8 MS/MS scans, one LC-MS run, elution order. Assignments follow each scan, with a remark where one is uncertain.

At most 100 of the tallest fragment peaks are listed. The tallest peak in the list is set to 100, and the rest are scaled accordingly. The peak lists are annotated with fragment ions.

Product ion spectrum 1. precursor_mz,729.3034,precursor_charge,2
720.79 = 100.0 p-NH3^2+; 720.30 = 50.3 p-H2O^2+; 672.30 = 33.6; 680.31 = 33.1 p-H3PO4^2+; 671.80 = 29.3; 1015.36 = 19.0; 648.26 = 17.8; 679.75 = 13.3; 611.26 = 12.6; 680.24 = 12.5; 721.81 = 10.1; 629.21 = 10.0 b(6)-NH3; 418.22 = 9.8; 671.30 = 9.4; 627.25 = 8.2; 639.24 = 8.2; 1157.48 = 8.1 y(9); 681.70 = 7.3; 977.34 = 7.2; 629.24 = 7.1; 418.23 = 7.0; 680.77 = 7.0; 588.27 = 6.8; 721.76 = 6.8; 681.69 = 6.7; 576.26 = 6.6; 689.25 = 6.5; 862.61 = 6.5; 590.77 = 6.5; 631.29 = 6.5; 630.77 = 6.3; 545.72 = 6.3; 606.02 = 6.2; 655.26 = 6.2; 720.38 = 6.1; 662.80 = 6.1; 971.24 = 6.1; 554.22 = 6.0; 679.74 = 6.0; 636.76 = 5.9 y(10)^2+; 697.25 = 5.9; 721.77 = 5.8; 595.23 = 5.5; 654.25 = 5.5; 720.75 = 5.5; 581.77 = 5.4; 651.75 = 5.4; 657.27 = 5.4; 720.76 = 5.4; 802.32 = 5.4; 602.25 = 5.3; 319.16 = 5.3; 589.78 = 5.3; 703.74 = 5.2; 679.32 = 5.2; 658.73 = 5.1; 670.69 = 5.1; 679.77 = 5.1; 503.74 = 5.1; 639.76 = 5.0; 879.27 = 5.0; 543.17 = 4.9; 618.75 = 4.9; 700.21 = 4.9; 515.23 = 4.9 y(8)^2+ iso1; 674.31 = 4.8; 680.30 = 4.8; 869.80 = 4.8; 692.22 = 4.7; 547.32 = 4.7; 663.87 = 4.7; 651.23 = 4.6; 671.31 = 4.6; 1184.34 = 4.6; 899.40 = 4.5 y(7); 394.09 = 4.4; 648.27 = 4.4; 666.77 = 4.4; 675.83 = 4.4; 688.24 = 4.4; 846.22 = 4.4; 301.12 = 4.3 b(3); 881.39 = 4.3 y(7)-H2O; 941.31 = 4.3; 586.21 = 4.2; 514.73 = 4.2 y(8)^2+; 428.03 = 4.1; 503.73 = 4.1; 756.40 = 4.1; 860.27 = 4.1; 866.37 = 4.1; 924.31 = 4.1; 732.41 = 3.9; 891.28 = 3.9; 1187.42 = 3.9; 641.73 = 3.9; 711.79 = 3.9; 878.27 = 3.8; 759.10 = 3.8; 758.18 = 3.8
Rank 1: QGDEESENS[+79.9663]VKR (likely, 80%); alternatively QGDEES[+79.9663]ENSVKR (unlikely, 10%)
Positional isomers that this scan does not fully resolve.
Protein: Adenylate cyclase type 9 (ADCY9, O60503) | Position in protein: 349-360 | Measured neutral mass: 1456.592 Da

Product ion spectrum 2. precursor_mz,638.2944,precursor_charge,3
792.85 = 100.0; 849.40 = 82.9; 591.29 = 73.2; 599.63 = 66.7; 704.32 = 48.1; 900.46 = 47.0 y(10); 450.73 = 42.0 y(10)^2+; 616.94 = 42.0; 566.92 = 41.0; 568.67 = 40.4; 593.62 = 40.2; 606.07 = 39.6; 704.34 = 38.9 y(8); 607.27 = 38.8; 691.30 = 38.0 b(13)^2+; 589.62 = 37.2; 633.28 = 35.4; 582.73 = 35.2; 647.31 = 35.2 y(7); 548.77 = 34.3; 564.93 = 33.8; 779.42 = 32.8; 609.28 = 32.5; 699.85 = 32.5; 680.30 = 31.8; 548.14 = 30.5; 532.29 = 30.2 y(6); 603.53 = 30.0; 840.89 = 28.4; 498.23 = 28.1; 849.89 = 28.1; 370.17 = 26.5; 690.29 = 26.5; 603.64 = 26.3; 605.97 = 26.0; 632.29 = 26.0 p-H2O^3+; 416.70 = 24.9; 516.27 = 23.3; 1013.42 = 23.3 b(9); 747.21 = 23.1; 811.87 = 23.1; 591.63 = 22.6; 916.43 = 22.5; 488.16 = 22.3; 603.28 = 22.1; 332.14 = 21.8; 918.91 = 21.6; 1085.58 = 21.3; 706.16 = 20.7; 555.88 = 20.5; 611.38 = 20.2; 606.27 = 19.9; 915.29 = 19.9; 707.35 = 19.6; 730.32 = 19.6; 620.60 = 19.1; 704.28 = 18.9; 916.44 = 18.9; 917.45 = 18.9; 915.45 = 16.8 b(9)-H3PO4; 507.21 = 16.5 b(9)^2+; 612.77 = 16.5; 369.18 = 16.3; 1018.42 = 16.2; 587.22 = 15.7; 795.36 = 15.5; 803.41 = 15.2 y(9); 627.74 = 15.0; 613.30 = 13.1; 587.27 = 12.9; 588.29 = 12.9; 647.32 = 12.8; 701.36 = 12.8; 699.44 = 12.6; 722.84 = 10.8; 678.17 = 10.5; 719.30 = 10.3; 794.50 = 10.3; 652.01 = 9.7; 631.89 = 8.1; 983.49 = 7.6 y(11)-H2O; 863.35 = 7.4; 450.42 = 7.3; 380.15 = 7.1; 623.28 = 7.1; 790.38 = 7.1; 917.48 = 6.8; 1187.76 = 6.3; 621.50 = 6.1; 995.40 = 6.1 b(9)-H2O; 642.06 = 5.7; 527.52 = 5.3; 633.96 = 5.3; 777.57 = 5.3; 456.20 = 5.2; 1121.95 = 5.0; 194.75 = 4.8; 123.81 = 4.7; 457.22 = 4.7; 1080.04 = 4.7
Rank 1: S[+79.9663]QLGAHHTTPVGDGAAGTR (possible, 45%); alternatively SQLGAHHTT[+79.9663]PVGDGAAGTR (unlikely, 25%); alternatively SQLGAHHT[+79.9663]TPVGDGAAGTR (unlikely, 20%)
Positional isomers that this scan does not fully resolve.
Protein: Transmembrane protein 41B (TMEM41B, Q5BJD5) | Position in protein: 10-28 | Measured neutral mass: 1911.861 Da

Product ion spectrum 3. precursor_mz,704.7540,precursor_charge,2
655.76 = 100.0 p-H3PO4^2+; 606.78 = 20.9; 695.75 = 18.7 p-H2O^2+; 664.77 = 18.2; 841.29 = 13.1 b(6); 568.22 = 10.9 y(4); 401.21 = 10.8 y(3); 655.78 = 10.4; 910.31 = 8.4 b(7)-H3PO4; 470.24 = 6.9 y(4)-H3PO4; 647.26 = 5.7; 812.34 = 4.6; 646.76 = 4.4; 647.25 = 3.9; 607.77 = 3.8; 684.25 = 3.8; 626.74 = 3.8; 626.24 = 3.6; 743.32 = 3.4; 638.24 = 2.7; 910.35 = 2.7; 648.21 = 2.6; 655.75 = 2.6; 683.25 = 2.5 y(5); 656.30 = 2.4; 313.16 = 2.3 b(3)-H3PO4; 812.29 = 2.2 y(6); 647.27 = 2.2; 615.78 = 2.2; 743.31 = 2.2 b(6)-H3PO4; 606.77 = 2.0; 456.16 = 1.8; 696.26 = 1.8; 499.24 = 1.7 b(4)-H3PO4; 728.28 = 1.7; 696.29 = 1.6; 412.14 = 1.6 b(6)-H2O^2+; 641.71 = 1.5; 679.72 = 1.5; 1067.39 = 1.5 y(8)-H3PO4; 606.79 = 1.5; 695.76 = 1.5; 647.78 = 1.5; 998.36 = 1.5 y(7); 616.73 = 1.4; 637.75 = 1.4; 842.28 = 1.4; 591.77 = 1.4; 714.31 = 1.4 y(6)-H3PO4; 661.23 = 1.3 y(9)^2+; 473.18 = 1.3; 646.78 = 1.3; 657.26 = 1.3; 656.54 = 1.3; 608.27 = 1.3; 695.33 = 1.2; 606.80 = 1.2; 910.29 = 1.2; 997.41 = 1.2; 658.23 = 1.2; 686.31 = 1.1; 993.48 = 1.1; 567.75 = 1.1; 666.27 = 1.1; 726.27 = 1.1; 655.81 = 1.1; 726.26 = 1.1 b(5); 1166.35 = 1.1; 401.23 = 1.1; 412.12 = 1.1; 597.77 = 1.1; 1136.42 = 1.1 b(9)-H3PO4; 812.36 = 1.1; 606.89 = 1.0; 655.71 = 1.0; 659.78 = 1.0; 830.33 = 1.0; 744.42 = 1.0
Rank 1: SRS[+79.9663]WEDS[+79.9663]PER (probable, 85%); alternatively S[+79.9663]RSWEDS[+79.9663]PER (unlikely, 15%)
Positional isomers that this scan does not fully resolve.
PTMs: phosphorylation on S3 and phosphorylation on S7 | Molecular formula: C51H79N17O26P2 | Protein: Tight junction protein 2 (TJP2, Q9UDY2) | Position in protein: 168-177 | Measured neutral mass: 1407.493 Da

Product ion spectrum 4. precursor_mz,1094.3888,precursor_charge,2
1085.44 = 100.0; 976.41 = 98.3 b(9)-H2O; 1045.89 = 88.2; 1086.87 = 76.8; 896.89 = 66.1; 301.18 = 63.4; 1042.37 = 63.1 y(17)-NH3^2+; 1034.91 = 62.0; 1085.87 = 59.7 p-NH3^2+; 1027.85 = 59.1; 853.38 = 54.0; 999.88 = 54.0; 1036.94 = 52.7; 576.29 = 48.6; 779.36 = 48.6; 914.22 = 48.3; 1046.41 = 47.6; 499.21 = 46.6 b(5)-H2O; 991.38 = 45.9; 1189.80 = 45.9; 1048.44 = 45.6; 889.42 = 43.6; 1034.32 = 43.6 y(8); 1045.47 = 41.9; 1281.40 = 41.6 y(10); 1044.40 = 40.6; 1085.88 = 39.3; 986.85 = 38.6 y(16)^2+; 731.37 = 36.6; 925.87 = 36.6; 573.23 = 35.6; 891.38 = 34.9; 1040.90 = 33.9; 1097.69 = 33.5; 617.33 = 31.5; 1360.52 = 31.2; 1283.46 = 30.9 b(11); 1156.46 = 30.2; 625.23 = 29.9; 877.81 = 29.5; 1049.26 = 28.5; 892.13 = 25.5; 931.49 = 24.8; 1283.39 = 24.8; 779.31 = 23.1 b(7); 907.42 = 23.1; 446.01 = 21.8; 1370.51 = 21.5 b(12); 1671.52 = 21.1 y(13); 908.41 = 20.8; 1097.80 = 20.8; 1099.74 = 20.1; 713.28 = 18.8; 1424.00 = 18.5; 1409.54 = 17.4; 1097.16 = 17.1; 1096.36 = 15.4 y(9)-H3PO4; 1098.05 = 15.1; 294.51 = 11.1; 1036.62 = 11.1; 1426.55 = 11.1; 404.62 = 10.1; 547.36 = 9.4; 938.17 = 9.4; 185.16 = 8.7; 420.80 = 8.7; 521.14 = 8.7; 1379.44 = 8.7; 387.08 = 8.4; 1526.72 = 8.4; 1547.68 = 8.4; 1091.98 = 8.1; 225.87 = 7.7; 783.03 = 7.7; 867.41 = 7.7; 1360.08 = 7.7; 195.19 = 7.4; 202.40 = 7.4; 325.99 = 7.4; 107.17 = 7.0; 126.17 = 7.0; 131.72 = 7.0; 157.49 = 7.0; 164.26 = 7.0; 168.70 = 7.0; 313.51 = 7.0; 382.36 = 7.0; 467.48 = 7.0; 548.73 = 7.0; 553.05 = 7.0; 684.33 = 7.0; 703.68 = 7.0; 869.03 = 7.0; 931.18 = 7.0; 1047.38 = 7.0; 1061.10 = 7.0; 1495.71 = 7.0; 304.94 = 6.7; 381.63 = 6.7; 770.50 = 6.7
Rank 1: SQSDVDFQSC[+57.0215]ESC[+57.0215]SNS[+79.9663]DR (possible, 40%); alternatively SQSDVDFQSC[+57.0215]ESC[+57.0215]S[+79.9663]NSDR (unlikely, 30%); alternatively SQSDVDFQSC[+57.0215]ES[+79.9663]C[+57.0215]SNSDR (unlikely, 15%)
Positional isomers that this scan does not fully resolve.
Protein: Ubiquitin carboxyl-terminal hydrolase 33 (USP33, Q8TEY7) | Position in protein: 312-329 | Measured neutral mass: 2186.763 Da

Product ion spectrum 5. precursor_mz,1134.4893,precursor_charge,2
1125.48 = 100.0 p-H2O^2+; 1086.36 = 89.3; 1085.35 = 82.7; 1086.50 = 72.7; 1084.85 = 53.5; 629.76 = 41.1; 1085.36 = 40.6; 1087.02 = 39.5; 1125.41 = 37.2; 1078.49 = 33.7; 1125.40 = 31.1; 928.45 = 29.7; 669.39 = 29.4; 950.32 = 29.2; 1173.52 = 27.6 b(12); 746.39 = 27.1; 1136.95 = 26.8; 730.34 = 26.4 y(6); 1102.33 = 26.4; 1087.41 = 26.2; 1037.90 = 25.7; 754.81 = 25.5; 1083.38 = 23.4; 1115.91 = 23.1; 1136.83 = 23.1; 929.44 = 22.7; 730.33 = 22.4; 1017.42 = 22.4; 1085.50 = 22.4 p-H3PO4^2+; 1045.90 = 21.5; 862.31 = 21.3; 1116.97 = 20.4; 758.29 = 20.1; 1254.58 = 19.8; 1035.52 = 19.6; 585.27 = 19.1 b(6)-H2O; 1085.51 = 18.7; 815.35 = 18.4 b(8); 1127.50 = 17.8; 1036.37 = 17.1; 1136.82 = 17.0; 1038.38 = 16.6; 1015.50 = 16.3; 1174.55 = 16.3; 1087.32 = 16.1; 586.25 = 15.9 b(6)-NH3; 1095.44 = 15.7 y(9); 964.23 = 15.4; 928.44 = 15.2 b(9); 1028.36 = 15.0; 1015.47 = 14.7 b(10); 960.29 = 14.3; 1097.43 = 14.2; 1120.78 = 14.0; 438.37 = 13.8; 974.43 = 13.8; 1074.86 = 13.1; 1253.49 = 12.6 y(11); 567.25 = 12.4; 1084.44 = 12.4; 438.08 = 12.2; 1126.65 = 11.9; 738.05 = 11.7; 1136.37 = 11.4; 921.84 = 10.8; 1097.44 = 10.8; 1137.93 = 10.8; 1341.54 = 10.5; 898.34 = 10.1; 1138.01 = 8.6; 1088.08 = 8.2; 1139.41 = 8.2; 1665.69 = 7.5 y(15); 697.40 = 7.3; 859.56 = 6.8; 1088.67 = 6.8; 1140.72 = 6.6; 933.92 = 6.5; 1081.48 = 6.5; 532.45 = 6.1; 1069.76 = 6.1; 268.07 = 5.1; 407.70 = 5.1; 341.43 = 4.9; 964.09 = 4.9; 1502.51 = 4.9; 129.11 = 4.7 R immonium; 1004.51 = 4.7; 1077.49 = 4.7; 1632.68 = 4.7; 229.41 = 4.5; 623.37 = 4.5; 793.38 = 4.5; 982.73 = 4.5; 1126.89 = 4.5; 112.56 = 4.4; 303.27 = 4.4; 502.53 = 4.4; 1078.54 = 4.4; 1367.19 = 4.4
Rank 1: SLSNSNPDISGTPTS[+79.9663]PDDEVR (possible, 60%); alternatively SLSNSNPDIS[+79.9663]GTPTSPDDEVR (unlikely, 15%); alternatively SLSNSNPDISGT[+79.9663]PTSPDDEVR (unlikely, 10%); alternatively SLSNSNPDISGTPT[+79.9663]SPDDEVR (unlikely, 5%)
Positional isomers that this scan does not fully resolve.
Protein: Dedicator of cytokinesis protein 7 (DOCK7, Q96N67) | Position in protein: 896-916 | Measured neutral mass: 2266.964 Da

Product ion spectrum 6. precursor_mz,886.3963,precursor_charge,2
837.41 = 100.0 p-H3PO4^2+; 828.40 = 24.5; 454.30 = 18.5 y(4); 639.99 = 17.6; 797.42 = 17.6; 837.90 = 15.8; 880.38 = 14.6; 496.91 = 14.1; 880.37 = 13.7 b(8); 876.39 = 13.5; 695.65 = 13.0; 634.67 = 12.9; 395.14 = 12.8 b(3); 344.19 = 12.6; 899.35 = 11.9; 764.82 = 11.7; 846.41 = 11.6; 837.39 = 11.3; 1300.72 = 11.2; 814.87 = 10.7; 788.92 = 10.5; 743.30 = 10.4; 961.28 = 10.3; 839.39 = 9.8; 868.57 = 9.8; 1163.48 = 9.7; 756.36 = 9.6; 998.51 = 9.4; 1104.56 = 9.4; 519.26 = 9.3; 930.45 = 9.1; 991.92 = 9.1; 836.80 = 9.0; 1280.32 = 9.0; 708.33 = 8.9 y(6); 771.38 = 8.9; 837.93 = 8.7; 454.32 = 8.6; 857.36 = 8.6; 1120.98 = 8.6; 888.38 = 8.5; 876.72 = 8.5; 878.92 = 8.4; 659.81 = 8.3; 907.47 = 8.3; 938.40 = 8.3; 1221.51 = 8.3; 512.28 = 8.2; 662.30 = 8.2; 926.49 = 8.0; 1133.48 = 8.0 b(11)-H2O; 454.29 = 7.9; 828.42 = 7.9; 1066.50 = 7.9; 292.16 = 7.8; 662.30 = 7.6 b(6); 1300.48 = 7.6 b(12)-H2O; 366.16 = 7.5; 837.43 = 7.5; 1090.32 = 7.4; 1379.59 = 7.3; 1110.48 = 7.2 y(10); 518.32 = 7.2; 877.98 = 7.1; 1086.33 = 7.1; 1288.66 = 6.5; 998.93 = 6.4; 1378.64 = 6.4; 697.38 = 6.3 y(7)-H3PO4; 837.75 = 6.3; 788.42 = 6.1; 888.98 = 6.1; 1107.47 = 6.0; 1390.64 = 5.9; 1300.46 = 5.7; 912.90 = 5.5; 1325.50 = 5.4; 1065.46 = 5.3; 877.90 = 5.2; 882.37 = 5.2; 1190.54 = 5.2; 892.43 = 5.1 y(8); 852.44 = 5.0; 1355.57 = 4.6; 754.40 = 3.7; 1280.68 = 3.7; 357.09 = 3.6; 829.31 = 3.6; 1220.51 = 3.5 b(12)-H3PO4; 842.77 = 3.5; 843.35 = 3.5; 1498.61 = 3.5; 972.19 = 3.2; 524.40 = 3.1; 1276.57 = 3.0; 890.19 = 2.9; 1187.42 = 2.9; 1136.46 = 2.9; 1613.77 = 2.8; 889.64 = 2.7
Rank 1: RAS[+79.9663]PGLSMPSSS[+79.9663]PPIK (possible, 45%); alternatively RAS[+79.9663]PGLSMPSS[+79.9663]SPPIK (unlikely, 30%); alternatively RAS[+79.9663]PGLSMPS[+79.9663]SSPPIK (unlikely, 15%)
Positional isomers that this scan does not fully resolve.
Protein: Krueppel-like factor 3 (KLF3, P57682) | Position in protein: 90-105 | Measured neutral mass: 1770.778 Da

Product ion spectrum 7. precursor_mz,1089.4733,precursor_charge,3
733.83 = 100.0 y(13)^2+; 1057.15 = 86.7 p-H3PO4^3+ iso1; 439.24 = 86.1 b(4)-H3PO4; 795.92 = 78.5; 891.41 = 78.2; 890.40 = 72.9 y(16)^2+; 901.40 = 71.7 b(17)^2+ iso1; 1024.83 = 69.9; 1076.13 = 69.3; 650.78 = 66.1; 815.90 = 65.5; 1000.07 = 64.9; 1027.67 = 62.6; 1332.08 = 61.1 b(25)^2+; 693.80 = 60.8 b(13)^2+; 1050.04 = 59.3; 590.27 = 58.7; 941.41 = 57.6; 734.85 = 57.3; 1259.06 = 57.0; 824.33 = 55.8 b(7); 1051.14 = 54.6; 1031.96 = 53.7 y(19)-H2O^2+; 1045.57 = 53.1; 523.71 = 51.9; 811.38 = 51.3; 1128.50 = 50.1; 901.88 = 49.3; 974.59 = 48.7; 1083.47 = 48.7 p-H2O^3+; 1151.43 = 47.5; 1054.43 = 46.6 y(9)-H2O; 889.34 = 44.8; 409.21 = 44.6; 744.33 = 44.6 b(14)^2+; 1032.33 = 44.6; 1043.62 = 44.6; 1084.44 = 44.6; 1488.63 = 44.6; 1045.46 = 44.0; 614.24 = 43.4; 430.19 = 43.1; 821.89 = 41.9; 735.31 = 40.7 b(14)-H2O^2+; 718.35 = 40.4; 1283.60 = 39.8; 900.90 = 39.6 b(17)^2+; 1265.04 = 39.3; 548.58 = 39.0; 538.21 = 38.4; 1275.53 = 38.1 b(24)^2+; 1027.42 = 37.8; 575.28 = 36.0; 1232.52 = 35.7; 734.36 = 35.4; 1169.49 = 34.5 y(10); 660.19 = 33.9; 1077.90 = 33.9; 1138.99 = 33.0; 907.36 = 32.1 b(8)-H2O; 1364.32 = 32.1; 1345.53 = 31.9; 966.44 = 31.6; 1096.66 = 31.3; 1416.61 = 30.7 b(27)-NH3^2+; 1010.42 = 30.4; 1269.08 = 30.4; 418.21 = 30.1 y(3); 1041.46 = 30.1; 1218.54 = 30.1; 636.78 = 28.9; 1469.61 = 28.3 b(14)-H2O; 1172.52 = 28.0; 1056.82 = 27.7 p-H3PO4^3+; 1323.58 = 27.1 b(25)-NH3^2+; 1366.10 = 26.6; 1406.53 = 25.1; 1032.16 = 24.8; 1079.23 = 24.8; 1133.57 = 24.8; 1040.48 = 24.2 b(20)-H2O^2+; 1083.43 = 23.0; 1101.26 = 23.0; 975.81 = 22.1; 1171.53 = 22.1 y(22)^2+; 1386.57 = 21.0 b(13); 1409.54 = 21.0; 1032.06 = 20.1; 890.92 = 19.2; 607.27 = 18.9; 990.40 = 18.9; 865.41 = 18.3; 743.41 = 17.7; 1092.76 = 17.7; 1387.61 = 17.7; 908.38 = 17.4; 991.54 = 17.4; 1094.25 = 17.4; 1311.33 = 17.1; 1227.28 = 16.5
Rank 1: RNS[+79.9663]VDTATSSSLSTPSEPLSPTSS[+79.9663]LGEERN (unlikely, 25%); alternatively RNS[+79.9663]VDTATSSSLSTPSEPLSPTS[+79.9663]SLGEERN (unlikely, 20%); alternatively RNS[+79.9663]VDTATSSSLSTPSEPLSPT[+79.9663]SSLGEERN (unlikely, 10%); alternatively RNS[+79.9663]VDTATSSSLSTPSEPLS[+79.9663]PTSSLGEERN (unlikely, 10%)
Positional isomers that this scan does not fully resolve.
Measured neutral mass: 3265.398 Da

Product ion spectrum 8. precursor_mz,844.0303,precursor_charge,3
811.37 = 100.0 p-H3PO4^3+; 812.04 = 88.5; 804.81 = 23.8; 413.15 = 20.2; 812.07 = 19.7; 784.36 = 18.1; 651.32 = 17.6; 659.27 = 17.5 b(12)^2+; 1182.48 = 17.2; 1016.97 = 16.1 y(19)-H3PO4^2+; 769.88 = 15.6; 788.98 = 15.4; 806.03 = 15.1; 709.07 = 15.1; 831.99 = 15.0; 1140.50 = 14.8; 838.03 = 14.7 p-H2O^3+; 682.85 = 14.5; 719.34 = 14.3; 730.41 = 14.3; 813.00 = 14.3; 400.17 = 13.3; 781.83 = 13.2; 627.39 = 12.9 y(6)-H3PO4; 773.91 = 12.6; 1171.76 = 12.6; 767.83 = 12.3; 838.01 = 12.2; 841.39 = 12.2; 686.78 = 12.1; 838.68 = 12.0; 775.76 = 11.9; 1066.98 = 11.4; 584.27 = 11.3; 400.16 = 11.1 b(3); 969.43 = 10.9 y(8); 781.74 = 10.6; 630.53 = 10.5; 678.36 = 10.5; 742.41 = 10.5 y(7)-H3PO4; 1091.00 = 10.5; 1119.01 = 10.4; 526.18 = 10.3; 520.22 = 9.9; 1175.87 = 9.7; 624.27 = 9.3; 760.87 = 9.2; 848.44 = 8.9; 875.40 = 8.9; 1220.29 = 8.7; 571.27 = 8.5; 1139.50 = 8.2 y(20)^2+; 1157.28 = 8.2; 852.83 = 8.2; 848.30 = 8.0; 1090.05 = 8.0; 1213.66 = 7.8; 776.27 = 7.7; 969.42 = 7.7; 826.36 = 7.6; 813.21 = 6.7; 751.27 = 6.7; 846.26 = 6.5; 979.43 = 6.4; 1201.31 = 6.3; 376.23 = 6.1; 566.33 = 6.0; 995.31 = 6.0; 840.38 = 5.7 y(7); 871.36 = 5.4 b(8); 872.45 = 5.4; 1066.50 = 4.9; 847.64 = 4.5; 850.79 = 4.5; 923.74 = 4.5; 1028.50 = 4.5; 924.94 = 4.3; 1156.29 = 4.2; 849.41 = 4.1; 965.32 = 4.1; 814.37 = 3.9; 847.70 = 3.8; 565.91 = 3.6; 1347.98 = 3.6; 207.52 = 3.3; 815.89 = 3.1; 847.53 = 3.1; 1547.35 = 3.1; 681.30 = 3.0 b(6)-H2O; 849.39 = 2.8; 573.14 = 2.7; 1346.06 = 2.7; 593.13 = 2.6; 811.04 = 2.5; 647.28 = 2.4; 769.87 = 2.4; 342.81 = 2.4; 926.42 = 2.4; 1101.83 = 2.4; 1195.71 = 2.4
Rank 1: DHFGLEGDEESTMLEDSVS[+79.9663]PKK (likely, 70%); alternatively DHFGLEGDEESTMLEDS[+79.9663]VSPKK (unlikely, 20%)
Positional isomers that this scan does not fully resolve.
Protein: Talin-1 (TLN1, Q9Y490) | Position in protein: 407-428 | Measured neutral mass: 2529.069 Da

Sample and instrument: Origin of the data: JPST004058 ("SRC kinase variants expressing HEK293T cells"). Sample species: Homo sapiens. Conditions of this sample: strain: HEK293T; material: cell lysate; extract: TiO2 phosphopeptide enrichment; genotype: GFP only (control). Proteolysis was carried out with trypsin.